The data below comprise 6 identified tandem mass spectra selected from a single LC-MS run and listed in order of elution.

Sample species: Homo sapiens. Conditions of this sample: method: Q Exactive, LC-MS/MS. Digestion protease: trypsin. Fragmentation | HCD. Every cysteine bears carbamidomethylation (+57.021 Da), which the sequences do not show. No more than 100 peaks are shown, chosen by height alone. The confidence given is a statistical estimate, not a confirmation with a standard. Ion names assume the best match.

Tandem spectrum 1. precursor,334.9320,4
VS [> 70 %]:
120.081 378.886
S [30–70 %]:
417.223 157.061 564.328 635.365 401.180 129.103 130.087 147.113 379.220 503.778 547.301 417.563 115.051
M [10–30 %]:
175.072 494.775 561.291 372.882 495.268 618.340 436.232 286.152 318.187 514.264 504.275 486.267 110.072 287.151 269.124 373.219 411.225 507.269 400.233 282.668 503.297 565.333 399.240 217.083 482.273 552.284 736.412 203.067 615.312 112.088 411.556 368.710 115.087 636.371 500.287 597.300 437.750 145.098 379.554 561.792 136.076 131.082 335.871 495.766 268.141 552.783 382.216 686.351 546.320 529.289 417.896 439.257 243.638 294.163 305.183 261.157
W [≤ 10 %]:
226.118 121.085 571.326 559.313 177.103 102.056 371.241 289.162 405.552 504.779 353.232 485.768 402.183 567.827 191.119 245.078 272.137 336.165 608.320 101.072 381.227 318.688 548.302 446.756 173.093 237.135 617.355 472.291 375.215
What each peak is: 147.113: y(1) +K, 261.157: y(2) +N, 131.082: y(2)(2+), 564.328: y(4) +FR, 282.668: y(4)(2+), 635.365: y(5) +A, 318.187: y(5)(2+), 736.412: y(6) +T, 368.710: y(6)(2+), 567.827: y(9)(2+) +ERL, 378.886: y(9)(3+), 203.067: b(2) +SD, 129.103: y(1)-18, 130.087: y(1)-17, 400.233: y(3)-17, 546.320: y(4)-18, 547.301: y(4)-17, 618.340: y(5)-17, 559.313: y(9)-17(2+), 175.072: a(2), 145.098: int. TA-28, 173.093: int. TA, 217.083: int. DE-28, 245.078: int. DE, 268.141: int. ER-18, 286.152: int. ER, 353.232: int. RLT-18, 371.241: int. RLT, 375.215: int. AFR, 381.227: int. ERL-18, 399.240: int. ERL, 401.180: int. DER, 500.287: int. ERLT, 514.264: int. DERL, 102.056: immonium E, 112.088: immonium R-17, 120.081: immonium F, 121.085: immonium F 13C, 318.688: y(5)(2+) 13C, 379.220: y(9)(3+) 13C, 379.554: y(9)(3+) 13C2, 402.183: int. DER 13C, 548.302: y(4)-17 13C, 565.333: y(4) 13C, 636.371: y(5) 13C
Rank 1: SDERLTAFRNK
Estimated confidence: 0.99
Could also be: none close
Modified residues: none; Protein: NADH dehydrogenase [ubiquinone] 1 beta subcomplex subunit 1 (NDUFB1, O75438); Species: Homo sapiens

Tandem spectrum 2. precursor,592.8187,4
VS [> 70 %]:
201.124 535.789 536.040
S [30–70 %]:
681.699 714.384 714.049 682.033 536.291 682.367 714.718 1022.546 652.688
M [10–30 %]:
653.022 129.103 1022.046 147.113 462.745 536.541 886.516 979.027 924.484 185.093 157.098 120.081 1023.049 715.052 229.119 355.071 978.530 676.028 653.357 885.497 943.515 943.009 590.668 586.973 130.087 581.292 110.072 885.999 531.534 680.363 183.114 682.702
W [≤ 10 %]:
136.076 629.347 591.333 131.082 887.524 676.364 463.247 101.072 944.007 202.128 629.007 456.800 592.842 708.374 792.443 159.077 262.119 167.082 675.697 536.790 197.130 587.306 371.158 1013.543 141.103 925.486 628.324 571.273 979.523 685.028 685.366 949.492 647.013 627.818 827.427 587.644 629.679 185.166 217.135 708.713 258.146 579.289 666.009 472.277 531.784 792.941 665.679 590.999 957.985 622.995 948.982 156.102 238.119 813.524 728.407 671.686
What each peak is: 147.113: y(1) +K, 886.516: y(8), 792.443: y(13)(2+), 885.497: y(15)(2+) +SV, 590.668: y(15)(3+), 943.009: y(16)(2+) +D, 629.007: y(16)(3+), 978.530: y(17)(2+) +A, 652.688: y(17)(3+), 1022.046: y(18)(2+) +S, 681.699: y(18)(3+), 714.049: y(19)(3+) +P, 535.789: y(19)(4+), 229.119: b(2) +DL, 129.103: y(1)-18, 130.087: y(1)-17, 258.146: y(2)-17, 472.277: y(4)-17, 201.124: a(2), 131.082: int. SA-28, 157.098: int. PS-28, 159.077: int. SA, 167.082: int. PS-18, 185.093: int. PS, 371.158: int. PSAD, 101.072: immonium Q, 110.072: immonium H, 136.076: immonium Y, 202.128: a(2) 13C, 536.040: y(19)(4+) 13C, 536.291: y(19)(4+) 13C2, 536.541: y(19)(4+) 13C3, 590.999: y(15)(3+) 13C, 591.333: y(15)(3+) 13C2, 629.347: y(16)(3+) 13C, 629.679: y(16)(3+) 13C2, 653.022: y(17)(3+) 13C, 653.357: y(17)(3+) 13C2, 682.033: y(18)(3+) 13C, 682.367: y(18)(3+) 13C2, 682.702: y(18)(3+) 13C3, 714.384: y(19)(3+) 13C, 714.718: y(19)(3+) 13C2, 715.052: y(19)(3+) 13C3, 792.941: y(13)(2+) 13C, 885.999: y(15)(2+) 13C, 887.524: y(8) 13C, 943.515: y(16)(2+) 13C, 979.027: y(17)(2+) 13C, 979.523: y(17)(2+) 13C2, 1022.546: y(18)(2+) 13C, 1023.049: y(18)(2+) 13C2
Rank 1: DLPSADSVQYRHLPSRGITQK
Estimated confidence: 0.99
Could also be: none close
Modified residues: none; Protein: Nuclear pore complex protein Nup205 (NUP205, Q92621); Species: Homo sapiens

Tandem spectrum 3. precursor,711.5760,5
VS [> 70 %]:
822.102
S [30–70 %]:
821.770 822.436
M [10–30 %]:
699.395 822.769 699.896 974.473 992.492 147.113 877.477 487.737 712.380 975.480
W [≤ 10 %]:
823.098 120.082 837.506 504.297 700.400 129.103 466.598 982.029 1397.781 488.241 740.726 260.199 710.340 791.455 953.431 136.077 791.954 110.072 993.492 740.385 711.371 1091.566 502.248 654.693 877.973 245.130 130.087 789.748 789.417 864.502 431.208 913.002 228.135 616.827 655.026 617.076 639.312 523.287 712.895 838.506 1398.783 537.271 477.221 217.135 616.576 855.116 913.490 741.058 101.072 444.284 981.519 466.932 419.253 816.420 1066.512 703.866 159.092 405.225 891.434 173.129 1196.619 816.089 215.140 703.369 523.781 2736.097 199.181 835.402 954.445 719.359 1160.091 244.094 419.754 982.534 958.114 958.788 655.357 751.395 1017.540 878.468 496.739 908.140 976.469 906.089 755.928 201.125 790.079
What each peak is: 147.113: y(1) +K, 260.199: y(2) +L, 444.284: y(4) +PS, 1397.781: y(13), 699.395: y(13)(2+), 466.598: y(13)(3+), 755.928: y(14)(2+) +I, 791.455: y(15)(2+) +A, 877.477: y(17)(2+) +GN[+0.9840], 913.002: y(18)(2+) +A, 981.519: y(19)(2+) +H, 654.693: y(19)(3+), 740.385: y(21)(3+) +WA, 789.417: y(22)(3+) +F, 821.770: y(23)(3+) +P, 1017.540: y(29)(3+), 405.225: b(4), 504.297: b(5) +V, 891.434: b(9), 992.492: b(10) +T, 496.739: b(10)(2+), 1091.566: b(11) +V, 129.103: y(1)-18, 130.087: y(1)-17, 974.473: b(10)-18, 487.737: b(10)-18(2+), 537.271: b(11)-18(2+), 173.129: int. TV-28, 201.125: int. TV, 217.135: int. PF-28, 228.135: int. VQ, 244.094: int. DQ, 245.130: int. PF, 431.208: int. PFW, 502.248: int. PFWA, 710.340: int. PFWAHA, 101.072: immonium Q, 110.072: immonium H, 120.082: immonium F, 159.092: immonium W, 466.932: y(13)(3+) 13C, 488.241: b(10)-18(2+) 13C, 655.026: y(19)(3+) 13C, 655.357: y(19)(3+) 13C2, 699.896: y(13)(2+) 13C, 700.400: y(13)(2+) 13C2, 740.726: y(21)(3+) 13C, 741.058: y(21)(3+) 13C2, 789.748: y(22)(3+) 13C, 790.079: y(22)(3+) 13C2, 791.954: y(15)(2+) 13C, 822.102: y(23)(3+) 13C, 822.436: y(23)(3+) 13C2, 822.769: y(23)(3+) 13C3, 877.973: y(17)(2+) 13C, 878.468: y(17)(2+) 13C2, 975.480: b(10)-18 13C, 982.029: y(19)(2+) 13C, 982.534: y(19)(2+) 13C2, 993.492: b(10) 13C, 1398.783: y(13) 13C
Rank 1: GPHLVQSDGTVPFWAHAGN[+0.9840]AIPSSDQIRVAPSLK
Estimated confidence: 0.99
Could also be: none close
Modified residues: deamidation on N19; Protein: Protein ERGIC-53 (LMAN1, P49257); Species: Homo sapiens

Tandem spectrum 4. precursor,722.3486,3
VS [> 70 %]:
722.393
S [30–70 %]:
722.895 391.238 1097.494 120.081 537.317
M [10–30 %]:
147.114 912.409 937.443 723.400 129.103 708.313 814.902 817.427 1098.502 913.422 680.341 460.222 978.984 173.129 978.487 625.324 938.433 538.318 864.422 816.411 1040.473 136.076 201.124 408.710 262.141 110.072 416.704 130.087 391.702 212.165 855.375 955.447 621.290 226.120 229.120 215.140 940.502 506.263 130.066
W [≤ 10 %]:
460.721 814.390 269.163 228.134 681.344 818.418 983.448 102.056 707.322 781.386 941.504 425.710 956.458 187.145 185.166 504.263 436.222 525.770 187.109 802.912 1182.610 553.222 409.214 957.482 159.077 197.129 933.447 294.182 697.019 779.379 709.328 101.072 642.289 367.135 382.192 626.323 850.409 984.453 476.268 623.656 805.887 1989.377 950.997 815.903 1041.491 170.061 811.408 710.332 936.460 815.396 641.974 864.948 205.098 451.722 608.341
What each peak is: 147.114: y(1) +K, 294.182: y(2) +F, 391.238: y(3) +P, 506.263: y(4) +D, 621.290: y(5) +D, 708.313: y(6) +S, 855.375: y(7) +F, 912.409: y(8) +G, 983.448: y(9) +A, 1040.473: y(10) +G, 1097.494: y(11) +G, 937.443: y(19)(2+), 436.222: b(5), 680.341: b(7) +PF, 781.386: b(8) +T, 955.447: b(10) +SS, 129.103: y(1)-18, 130.087: y(1)-17, 850.409: b(9)-18, 228.134: int. LGG, 120.081: immonium F, 681.344: b(7) 13C, 956.458: b(10) 13C, 984.453: y(9) 13C, 1098.502: y(11) 13C
Rank 1: PPPSGPFTSSLGGAGFSDDPFK
Estimated confidence: 0.99
Could also be: none close
Modified residues: none; Protein: Epidermal growth factor receptor substrate 15-like 1 (EPS15L1, Q9UBC2); Species: Homo sapiens

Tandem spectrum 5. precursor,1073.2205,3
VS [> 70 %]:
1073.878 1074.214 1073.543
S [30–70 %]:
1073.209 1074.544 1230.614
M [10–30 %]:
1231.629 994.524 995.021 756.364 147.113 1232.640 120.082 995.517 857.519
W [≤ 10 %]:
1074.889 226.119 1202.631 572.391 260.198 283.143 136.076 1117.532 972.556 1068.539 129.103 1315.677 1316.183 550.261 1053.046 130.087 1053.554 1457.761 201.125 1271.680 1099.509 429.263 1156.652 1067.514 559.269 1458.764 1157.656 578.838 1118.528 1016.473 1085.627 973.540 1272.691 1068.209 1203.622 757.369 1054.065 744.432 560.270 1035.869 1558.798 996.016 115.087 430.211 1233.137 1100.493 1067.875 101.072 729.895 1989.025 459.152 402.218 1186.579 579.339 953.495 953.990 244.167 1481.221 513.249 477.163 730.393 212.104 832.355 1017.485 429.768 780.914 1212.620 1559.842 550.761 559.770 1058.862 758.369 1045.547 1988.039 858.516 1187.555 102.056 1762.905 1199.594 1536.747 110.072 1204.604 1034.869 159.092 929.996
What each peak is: 147.113: y(1) +K, 260.198: y(2) +L, 572.391: y(5) +RGV, 744.432: y(7) +GD, 857.519: y(8) +L, 429.263: y(8)(2+), 972.556: y(9) +D, 1085.627: y(10) +L, 1156.652: y(11) +A, 578.838: y(11)(2+), 1271.680: y(12) +D, 1457.761: y(13) +W, 1558.798: y(14) +T, 1762.905: y(16) +GF, 1988.039: y(18) +PQ, 994.524: y(18)(2+), 1034.869: y(27)(3+), 756.364: b(6), 1016.473: b(8) +PY, 1117.532: b(9) +T, 559.269: b(9)(2+), 1230.614: b(10) +L, 129.103: y(1)-18, 130.087: y(1)-17, 1099.509: b(9)-18, 1100.493: b(9)-17, 550.261: b(9)-18(2+), 1212.620: b(10)-18, 1073.209: precursor(3+), 226.119: int. PQ, 430.211: int. PQGF, 101.072: immonium Q, 102.056: immonium E, 120.082: immonium F, 136.076: immonium Y, 159.092: immonium W, 429.768: y(8)(2+) 13C, 550.761: b(9)-18(2+) 13C, 559.770: b(9)(2+) 13C, 579.339: y(11)(2+) 13C, 757.369: b(6) 13C, 758.369: b(6) 13C2, 858.516: y(8) 13C, 995.021: y(18)(2+) 13C, 995.517: y(18)(2+) 13C2, 996.016: y(18)(2+) 13C3, 1017.485: b(8) 13C, 1073.543: precursor(3+) 13C, 1073.878: precursor(3+) 13C2, 1074.214: precursor(3+) 13C3, 1118.528: b(9) 13C, 1157.656: y(11) 13C, 1272.691: y(12) 13C, 1458.764: y(13) 13C, 1989.025: y(18) 13C
Rank 1: DNIRQEPYTLPQGFTWDALDLGDRGVLK
Estimated confidence: 0.99
Could also be: none close
Modified residues: none; Protein: Glycylpeptide N-tetradecanoyltransferase 1 (NMT1, P30419); Species: Homo sapiens

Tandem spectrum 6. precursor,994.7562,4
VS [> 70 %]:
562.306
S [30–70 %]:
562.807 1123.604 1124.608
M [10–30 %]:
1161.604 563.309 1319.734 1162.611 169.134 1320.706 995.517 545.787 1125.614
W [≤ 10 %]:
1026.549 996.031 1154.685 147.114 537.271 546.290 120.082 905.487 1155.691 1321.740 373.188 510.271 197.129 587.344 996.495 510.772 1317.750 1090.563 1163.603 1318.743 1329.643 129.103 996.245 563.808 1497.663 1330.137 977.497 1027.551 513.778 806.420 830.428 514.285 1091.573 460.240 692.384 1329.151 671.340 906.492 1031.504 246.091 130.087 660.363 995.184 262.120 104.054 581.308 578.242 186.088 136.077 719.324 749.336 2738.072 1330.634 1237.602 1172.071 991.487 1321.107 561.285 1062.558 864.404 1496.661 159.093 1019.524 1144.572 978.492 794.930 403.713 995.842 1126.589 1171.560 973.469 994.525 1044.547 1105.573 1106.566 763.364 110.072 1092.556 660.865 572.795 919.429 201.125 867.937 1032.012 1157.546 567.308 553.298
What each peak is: 147.114: y(1) +K, 587.344: y(5), 830.428: y(7) +NE, 1026.549: y(9) +PV, 513.778: y(9)(2+), 1123.604: y(10) +P, 562.306: y(10)(2+), 1319.734: y(12) +PV, 660.363: y(12)(2+), 692.384: b(7), 806.420: b(8) +N, 403.713: b(8)(2+), 905.487: b(9) +V, 1019.524: b(10) +N, 510.271: b(10)(2+), 1090.563: b(11) +A, 545.787: b(11)(2+), 1161.604: b(12) +A, 581.308: b(12)(2+), 1329.151: b(25)(2+), 129.103: y(1)-18, 130.087: y(1)-17, 553.298: y(10)-18(2+), 561.285: b(6)-18, 537.271: b(11)-17(2+), 1144.572: b(12)-17, 572.795: b(12)-17(2+), 1031.504: b(20)-18(2+), 169.134: int. PV-28, 186.088: int. NA, 197.129: int. PV, 201.125: int. TV, 246.091: int. NM, 262.120: int. FN, 373.188: int. PFQ, 719.324: int. PFQSMQ, 104.054: immonium M, 110.072: immonium H, 120.082: immonium F, 510.772: b(10)(2+) 13C, 546.290: b(11)(2+) 13C, 562.807: y(10)(2+) 13C, 563.309: y(10)(2+) 13C2, 563.808: y(10)(2+) 13C3, 660.865: y(12)(2+) 13C, 906.492: b(9) 13C, 1027.551: y(9) 13C, 1032.012: b(20)-18(2+) 13C, 1091.573: b(11) 13C, 1124.608: y(10) 13C, 1125.614: y(10) 13C2, 1162.611: b(12) 13C, 1329.643: b(25)(2+) 13C, 1330.137: b(25)(2+) 13C2, 1330.634: b(25)(2+) 13C3
Rank 1: PLHSSGINVNAAPFQSMQTVFNMNAPVPPVNEPETLK
Estimated confidence: 0.99
Could also be: none close
Modified residues: none; Protein: Caprin-1 (CAPRIN1, Q14444); Species: Homo sapiens